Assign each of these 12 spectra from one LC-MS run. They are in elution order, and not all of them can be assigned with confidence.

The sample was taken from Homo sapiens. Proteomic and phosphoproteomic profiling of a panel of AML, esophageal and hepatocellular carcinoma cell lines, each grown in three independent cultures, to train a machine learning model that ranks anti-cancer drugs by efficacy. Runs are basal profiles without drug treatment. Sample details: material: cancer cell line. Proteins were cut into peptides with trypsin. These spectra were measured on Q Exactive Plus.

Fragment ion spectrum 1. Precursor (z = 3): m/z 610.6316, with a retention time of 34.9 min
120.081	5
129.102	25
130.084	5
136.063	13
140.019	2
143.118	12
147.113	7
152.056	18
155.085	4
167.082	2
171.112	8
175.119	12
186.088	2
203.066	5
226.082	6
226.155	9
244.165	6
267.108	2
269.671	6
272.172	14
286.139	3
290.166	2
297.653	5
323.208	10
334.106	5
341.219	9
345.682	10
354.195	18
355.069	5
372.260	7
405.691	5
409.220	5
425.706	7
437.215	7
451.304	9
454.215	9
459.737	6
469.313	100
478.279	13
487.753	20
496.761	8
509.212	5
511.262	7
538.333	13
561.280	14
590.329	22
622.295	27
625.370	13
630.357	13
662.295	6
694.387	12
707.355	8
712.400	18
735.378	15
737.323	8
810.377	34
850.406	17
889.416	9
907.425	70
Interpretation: LGEHGQLDGLSSS[Phospho]PPKK
Confidence: 0.99
Close rivals: none close
Ions assigned: y1 at 147.113; y3 at 372.260; y4 at 469.313; y7 at 810.377; y7²⁺ at 405.691; b2 at 171.112; b4 at 437.215; b6 at 622.295; b7 at 735.378; b8 at 850.406; b8²⁺ at 425.706; b9 at 907.425; b9²⁺ at 454.215; y1-H2O at 129.102; y1-NH3 at 130.084; y4-H2O at 451.304; y5-H3PO4 at 538.333; y5-H3PO4²⁺ at 269.671; y6-H3PO4 at 625.370; y7-H3PO4 at 712.400; b9-H2O at 889.416; a2 at 143.118; a4 at 409.220; int(GQ) at 186.088; int(PK) at 226.155; int(EH) at 267.108; int(LDG) at 286.139; int(PPK) at 323.208

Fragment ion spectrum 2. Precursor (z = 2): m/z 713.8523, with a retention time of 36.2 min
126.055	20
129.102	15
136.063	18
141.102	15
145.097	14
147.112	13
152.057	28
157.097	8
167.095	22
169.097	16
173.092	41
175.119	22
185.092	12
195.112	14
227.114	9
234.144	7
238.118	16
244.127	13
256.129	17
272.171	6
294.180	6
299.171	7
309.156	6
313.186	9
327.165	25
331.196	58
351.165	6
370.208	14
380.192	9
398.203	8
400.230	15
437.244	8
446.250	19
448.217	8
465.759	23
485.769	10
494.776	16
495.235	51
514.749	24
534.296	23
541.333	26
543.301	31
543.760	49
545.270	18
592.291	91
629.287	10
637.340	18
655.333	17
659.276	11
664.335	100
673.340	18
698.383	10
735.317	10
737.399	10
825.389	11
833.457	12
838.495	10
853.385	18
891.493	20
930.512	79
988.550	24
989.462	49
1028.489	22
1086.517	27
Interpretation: TAAPPPPSS[Phospho]PLPSK
Confidence: 0.75
Close rivals: TAAPPPPS[Phospho]SPLPSK [0.25]
Ions assigned for the first candidate: y1 at 147.112; y2 at 234.144; y3 at 331.196; y5 at 541.333; y9 at 989.462; y9²⁺ at 495.235; y10 at 1086.517; y10²⁺ at 543.760; y11²⁺ at 592.291; b2 at 173.092; b3 at 244.127; y1-H2O at 129.102; y3-H2O at 313.186; y9-H3PO4 at 891.493; y9-H3PO4²⁺ at 446.250; y10-H3PO4 at 988.550; y10-H3PO4²⁺ at 494.776; y11-H3PO4²⁺ at 543.301; a2 at 145.097; int(AP-CO) at 141.102; int(PS-CO) at 157.097; int(AP) at 169.097; int(PS) at 185.092; int(PP) at 195.112; int(PPSS[Phospho]PL) at 659.276

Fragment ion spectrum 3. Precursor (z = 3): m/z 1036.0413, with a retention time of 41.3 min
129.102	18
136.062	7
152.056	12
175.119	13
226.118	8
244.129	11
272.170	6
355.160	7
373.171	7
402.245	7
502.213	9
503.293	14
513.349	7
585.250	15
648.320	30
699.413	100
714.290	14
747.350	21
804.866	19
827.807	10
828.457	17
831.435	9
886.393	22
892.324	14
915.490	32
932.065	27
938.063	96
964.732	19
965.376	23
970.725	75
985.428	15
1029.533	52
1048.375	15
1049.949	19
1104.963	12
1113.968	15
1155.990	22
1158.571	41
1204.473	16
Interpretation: KDEET[Phospho]EES[Phospho]EYDS[Phospho]EHENSEPVTNIR
Confidence: 0.90
Close rivals: none close
Ions assigned: y1 at 175.119; y3 at 402.245; y4 at 503.293; y6 at 699.413; y7 at 828.457; y8 at 915.490; y9 at 1029.533; y10 at 1158.571; y11²⁺ at 648.320; b2 at 244.129; b3 at 373.171; b4 at 502.213; y13-H3PO4²⁺ at 747.350; y14-H3PO4²⁺ at 804.866; y15-H3PO4²⁺ at 886.393; b2-H2O at 226.118; b3-H2O at 355.160; b5-H3PO4 at 585.250; b6-H3PO4 at 714.290

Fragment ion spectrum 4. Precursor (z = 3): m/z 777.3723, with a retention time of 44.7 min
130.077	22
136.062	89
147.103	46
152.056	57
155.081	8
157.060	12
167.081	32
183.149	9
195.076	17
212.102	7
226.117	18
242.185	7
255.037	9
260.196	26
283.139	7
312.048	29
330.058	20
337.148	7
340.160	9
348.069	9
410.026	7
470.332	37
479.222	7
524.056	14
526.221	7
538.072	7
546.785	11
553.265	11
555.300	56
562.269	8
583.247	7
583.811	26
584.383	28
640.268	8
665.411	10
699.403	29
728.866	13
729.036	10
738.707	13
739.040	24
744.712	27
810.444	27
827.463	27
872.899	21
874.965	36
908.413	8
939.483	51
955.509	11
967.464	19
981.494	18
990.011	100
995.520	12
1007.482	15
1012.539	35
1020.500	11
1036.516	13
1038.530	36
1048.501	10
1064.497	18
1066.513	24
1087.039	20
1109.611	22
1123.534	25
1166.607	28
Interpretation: SS[Phospho]PTEERPTVGPGQQDNPLLK
Confidence: 0.70
Close rivals: S[Phospho]SPTEERPTVGPGQQDNPLLK [0.25]
Ions assigned for the first candidate: y2 at 260.196; y4 at 470.332; y6 at 699.403; y7 at 827.463; y8 at 955.509; y9 at 1012.539; y10²⁺ at 555.300; y11 at 1166.607; y11²⁺ at 583.811; y15²⁺ at 810.444; y16²⁺ at 874.965; y17²⁺ at 939.483; y18²⁺ at 990.011; y19²⁺ at 1038.530; b2 at 255.037; y2-H2O at 242.185; y9-NH3 at 995.520; y10-NH3²⁺ at 546.785; y18-NH3²⁺ at 981.494; b2-H3PO4 at 157.060; b10-H3PO4 at 1066.513; b11-H3PO4 at 1123.534; b11-H3PO4²⁺ at 562.269; precursor-H3PO4³⁺ at 744.712; int(GP) at 155.081; int(NP) at 212.102; int(PGQ) at 283.139; int(GPGQ) at 340.160; int(PGQQD) at 526.221; int(PGQQDN) at 640.268

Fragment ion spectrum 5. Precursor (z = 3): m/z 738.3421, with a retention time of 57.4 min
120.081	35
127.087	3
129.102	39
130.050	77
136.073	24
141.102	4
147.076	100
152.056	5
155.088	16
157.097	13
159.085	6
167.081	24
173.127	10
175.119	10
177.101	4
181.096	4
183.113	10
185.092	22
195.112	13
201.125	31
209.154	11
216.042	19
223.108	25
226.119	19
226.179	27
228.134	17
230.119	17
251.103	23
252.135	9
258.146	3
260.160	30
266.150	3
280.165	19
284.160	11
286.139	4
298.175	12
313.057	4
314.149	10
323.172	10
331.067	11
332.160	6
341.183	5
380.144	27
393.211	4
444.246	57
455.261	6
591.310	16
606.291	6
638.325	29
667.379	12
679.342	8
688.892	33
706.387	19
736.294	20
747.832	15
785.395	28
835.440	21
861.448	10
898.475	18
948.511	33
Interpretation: KTPQGPPEIYS[Phospho]DTQFPSLQ
Confidence: 0.50
Close rivals: KTPQGPPEIY[Phospho]SDTQFPSLQ [0.40]; KTPQGPPEIYSDT[Phospho]QFPSLQ [0.05]
Ions assigned for the first candidate: y1 at 147.076; y2 at 260.160; y4 at 444.246; y5 at 591.310; b4 at 455.261; b4²⁺ at 228.134; b7 at 706.387; b8 at 835.440; b9 at 948.511; b13²⁺ at 747.832; y1-NH3 at 130.050; int(PS-CO) at 157.097; int(PS-H2O) at 167.081; int(SL-CO) at 173.127; int(SL-H2O) at 183.113; int(PS) at 185.092; int(PP) at 195.112; int(SL) at 201.125; int(PQ) at 226.119; int(GPP) at 252.135; int(PSL-H2O) at 280.165; int(PSL) at 298.175; int(YS[Phospho]-H2O) at 313.057; int(FPS-H2O) at 314.149; int(YS[Phospho]) at 331.067; int(FPS) at 332.160; int(PQGPPE) at 606.291; immonium F at 120.081; immonium Y at 136.073

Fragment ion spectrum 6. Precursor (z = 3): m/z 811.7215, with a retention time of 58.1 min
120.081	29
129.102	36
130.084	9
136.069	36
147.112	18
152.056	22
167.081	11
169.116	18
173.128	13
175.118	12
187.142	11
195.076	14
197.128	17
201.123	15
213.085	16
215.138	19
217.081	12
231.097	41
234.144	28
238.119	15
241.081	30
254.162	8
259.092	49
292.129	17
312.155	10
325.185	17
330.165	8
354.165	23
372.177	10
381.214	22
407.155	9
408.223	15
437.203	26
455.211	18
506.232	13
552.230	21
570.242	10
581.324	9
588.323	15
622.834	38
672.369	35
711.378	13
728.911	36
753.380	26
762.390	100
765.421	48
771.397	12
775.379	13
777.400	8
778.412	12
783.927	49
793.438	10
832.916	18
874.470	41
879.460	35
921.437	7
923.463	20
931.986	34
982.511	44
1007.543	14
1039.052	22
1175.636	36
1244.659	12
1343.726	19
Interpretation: EELTDYQLVS[Phospho]PAKNPSSLFSK
Confidence: 0.99
Close rivals: none close
Ions assigned: y1 at 147.112; y2 at 234.144; y3 at 381.214; y5 at 581.324; y7 at 765.421; y8 at 879.460; y9 at 1007.543; y11 at 1175.636; y11²⁺ at 588.323; y16²⁺ at 923.463; b2 at 259.092; b3 at 372.177; y1-H2O at 129.102; y12-H3PO4 at 1244.659; y12-H3PO4²⁺ at 622.834; y13-H3PO4 at 1343.726; y13-H3PO4²⁺ at 672.369; y14-H3PO4²⁺ at 728.911; y15-H2O²⁺ at 832.916; y16-H3PO4²⁺ at 874.470; y17-H3PO4²⁺ at 931.986; y18-H3PO4²⁺ at 982.511; y19-H3PO4²⁺ at 1039.052; b2-H2O at 241.081; b3-H2O at 354.165; b4-H2O at 455.211; b5-H2O at 570.242; b17-H3PO4²⁺ at 921.437; a2 at 231.097; int(SL-CO) at 173.128; int(LT-CO) at 187.142; int(LT-H2O) at 197.128; int(SL) at 201.123; int(LT) at 215.138; int(TD) at 217.081; int(YQ) at 292.129; int(LTD-H2O) at 312.155; int(LTD) at 330.165; int(DYQ) at 407.155; immonium F at 120.081

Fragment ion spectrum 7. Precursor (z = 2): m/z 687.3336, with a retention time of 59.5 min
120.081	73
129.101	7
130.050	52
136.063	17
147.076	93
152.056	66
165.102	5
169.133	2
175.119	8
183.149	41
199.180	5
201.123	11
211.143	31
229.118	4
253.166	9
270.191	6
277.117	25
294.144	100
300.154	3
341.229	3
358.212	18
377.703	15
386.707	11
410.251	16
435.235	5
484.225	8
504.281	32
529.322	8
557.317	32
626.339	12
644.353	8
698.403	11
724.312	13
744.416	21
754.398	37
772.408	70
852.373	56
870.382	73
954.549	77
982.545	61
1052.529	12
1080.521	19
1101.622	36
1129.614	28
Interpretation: LRAS[Phospho]FSQPLFQ
Confidence: 0.99
Close rivals: none close
Ions assigned: y1 at 147.076; y2 at 294.144; y4 at 504.281; b2 at 270.191; b3 at 341.229; b7 at 870.382; b8²⁺ at 484.225; b9 at 1080.521; y1-NH3 at 130.050; y2-NH3 at 277.117; b2-NH3 at 253.166; b4-H3PO4 at 410.251; b5-H3PO4 at 557.317; b6-H3PO4 at 644.353; b6-H2O at 724.312; b7-H3PO4 at 772.408; b7-H2O at 852.373; b7-H3PO4²⁺ at 386.707; b8-H3PO4²⁺ at 435.235; b9-H3PO4 at 982.545; b10-H3PO4 at 1129.614; a9 at 1052.529; int(PL-CO) at 183.149; int(PL) at 211.143; int(PLF) at 358.212; immonium F at 120.081

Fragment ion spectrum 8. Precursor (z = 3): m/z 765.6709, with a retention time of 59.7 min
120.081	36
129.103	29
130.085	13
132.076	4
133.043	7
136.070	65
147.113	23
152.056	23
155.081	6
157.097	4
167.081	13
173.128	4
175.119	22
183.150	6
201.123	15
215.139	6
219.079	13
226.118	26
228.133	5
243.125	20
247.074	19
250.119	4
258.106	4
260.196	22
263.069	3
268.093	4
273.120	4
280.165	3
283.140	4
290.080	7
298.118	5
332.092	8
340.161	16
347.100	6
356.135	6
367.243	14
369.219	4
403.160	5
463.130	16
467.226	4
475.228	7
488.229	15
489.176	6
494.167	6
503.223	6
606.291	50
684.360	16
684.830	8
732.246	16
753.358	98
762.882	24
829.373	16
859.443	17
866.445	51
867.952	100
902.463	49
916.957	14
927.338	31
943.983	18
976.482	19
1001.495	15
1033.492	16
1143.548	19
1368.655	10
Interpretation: MDM[Oxidation]S[Phospho]PLRPQNYLFGC[Carbamidomethyl]ELK
Confidence: 0.95
Close rivals: none close
Ions assigned: y1 at 147.113; y2 at 260.196; y5 at 606.291; y6 at 753.358; y7 at 866.445; y9 at 1143.548; y11 at 1368.655; y11²⁺ at 684.830; y12²⁺ at 762.882; y14²⁺ at 867.952; b2 at 247.074; b7 at 927.338; y1-H2O at 129.103; y1-NH3 at 130.085; y14-NH3²⁺ at 859.443; y15-H3PO4²⁺ at 902.463; y17-H3PO4²⁺ at 1033.492; b4-H3PO4 at 463.130; b7-H3PO4 at 829.373; a2 at 219.079; int(PQ) at 226.118; int(DM[Oxidation]) at 263.069; int(C[Carbamidomethyl]E) at 290.080; int(PQN) at 340.161; int(GC[Carbamidomethyl]E) at 347.100; int(PLR) at 367.243; int(C[Carbamidomethyl]EL) at 403.160; int(FGC[Carbamidomethyl]E) at 494.167; int(PQNY) at 503.223; immonium F at 120.081; immonium C(cam) at 133.043

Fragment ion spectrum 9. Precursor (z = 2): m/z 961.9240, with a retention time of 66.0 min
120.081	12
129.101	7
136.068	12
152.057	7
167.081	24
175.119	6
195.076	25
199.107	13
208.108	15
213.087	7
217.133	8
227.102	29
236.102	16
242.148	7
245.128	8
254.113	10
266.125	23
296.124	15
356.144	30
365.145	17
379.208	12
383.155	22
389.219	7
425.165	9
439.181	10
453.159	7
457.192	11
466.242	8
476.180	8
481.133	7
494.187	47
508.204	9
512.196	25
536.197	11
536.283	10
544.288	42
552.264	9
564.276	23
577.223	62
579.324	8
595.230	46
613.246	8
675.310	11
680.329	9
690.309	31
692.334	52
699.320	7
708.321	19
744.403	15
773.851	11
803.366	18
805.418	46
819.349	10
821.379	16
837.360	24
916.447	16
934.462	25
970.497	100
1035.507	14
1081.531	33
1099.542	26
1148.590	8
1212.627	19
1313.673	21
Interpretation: SS[Phospho]PEETIEPESLHQLF
Confidence: 0.85
Close rivals: S[Phospho]SPEETIEPESLHQLF [0.15]
Ions assigned for the first candidate: y4 at 544.288; y6 at 744.403; y8 at 970.497; y9 at 1099.542; y10 at 1212.627; y11 at 1313.673; b4 at 481.133; y3-H2O at 389.219; y9-H2O at 1081.531; b3-H3PO4 at 254.113; b4-H3PO4 at 383.155; b5-H3PO4 at 512.196; b6-H3PO4 at 613.246; b14-H3PO4²⁺ at 773.851; int(PEE) at 356.144; int(LHQ) at 379.208; int(PEET) at 457.192; int(SLHQ) at 466.242; int(PESLH) at 564.276; int(PESLHQ) at 692.334; int(PEETIE) at 699.320; immonium F at 120.081

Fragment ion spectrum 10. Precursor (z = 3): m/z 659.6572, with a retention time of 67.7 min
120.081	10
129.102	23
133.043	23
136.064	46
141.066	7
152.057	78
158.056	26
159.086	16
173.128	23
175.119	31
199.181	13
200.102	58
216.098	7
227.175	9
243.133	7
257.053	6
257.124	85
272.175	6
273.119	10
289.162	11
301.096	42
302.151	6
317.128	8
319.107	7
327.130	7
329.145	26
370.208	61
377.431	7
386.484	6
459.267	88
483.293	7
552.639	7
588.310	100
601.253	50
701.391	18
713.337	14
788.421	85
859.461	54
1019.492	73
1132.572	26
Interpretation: [Carbamyl]-GVESQGMLLC[Carbamidomethyl]ASIEGINR
Confidence: 0.85
Close rivals: none close
Ions assigned: y1 at 175.119; y2 at 289.162; y4 at 459.267; y5 at 588.310; y6 at 701.391; y7 at 788.421; y8 at 859.461; y9 at 1019.492; y10 at 1132.572; b2 at 200.102; b3 at 329.145; b6 at 601.253; int(LL-CO) at 199.181; int(SQ) at 216.098; int(LL) at 227.175; int(IE) at 243.133; int(SQG) at 273.119; int(C[Carbamidomethyl]AS-H2O) at 301.096; int(GML) at 302.151; int(QGM) at 317.128; int(C[Carbamidomethyl]AS) at 319.107; immonium C(cam) at 133.043

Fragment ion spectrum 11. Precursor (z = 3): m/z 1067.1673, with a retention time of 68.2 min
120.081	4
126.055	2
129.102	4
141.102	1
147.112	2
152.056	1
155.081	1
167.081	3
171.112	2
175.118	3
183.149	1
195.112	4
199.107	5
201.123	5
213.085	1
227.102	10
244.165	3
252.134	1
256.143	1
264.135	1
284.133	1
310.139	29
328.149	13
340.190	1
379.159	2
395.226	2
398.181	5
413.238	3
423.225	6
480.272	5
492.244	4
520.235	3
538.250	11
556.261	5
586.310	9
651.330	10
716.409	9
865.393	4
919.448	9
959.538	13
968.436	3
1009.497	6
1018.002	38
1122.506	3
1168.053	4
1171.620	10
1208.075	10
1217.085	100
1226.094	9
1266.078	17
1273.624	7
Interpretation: DLPETIPWNPTPSMGGPGT[Phospho]PDSRPPFLSR
Confidence: 0.60
Close rivals: DLPETIPWNPTPS[Phospho]MGGPGTPDSRPPFLSR [0.30]
Ions assigned for the first candidate: y1 at 175.118; y6 at 716.409; y8 at 959.538; y8²⁺ at 480.272; y10 at 1171.620; y10²⁺ at 586.310; y18²⁺ at 968.436; y23²⁺ at 1266.078; b5 at 556.261; y18-H3PO4²⁺ at 919.448; y23-H3PO4²⁺ at 1217.085; y24-H3PO4²⁺ at 1273.624; b5-H2O at 538.250; b6-H2O at 651.330; a2 at 201.123; int(GP) at 155.081; int(PT-CO) at 171.112; int(PP) at 195.112; int(PT) at 199.107; int(PD) at 213.085; int(PE) at 227.102; int(PET-H2O) at 310.139; int(PET) at 328.149; int(PWN) at 398.181; immonium F at 120.081

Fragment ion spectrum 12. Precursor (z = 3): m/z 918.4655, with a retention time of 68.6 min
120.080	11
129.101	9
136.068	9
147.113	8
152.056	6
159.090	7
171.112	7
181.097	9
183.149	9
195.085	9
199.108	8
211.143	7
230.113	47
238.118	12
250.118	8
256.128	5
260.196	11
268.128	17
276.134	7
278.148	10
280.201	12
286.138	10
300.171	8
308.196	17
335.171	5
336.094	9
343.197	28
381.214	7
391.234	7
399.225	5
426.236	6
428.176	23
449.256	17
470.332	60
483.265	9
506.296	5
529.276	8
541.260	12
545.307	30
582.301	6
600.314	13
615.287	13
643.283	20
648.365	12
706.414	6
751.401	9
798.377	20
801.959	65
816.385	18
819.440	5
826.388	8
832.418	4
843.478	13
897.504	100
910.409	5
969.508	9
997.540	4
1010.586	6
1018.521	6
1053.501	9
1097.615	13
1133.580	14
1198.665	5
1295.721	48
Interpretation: TQLWASEPGTPPLPTSLPS[Phospho]QN[Deamidated]PILK
Confidence: 0.75
Close rivals: TQLWASEPGTPPLPTSLPS[Phospho]Q[Deamidated]NPILK [0.15]
Ions assigned for the first candidate: y1 at 147.113; y2 at 260.196; y4 at 470.332; y18²⁺ at 969.508; b2 at 230.113; b3 at 343.197; b4 at 529.276; b5 at 600.314; b7 at 816.385; y1-H2O at 129.101; y16-H3PO4²⁺ at 843.478; b5-H2O at 582.301; b7-H2O at 798.377; b10-H2O at 1053.501; int(PGT-H2O) at 238.118; int(PGT) at 256.128; int(PTS-H2O) at 268.128; int(PTS) at 286.138; int(PPL) at 308.196; int(LPTS) at 399.225; int(PPLPT) at 506.296; immonium W at 159.090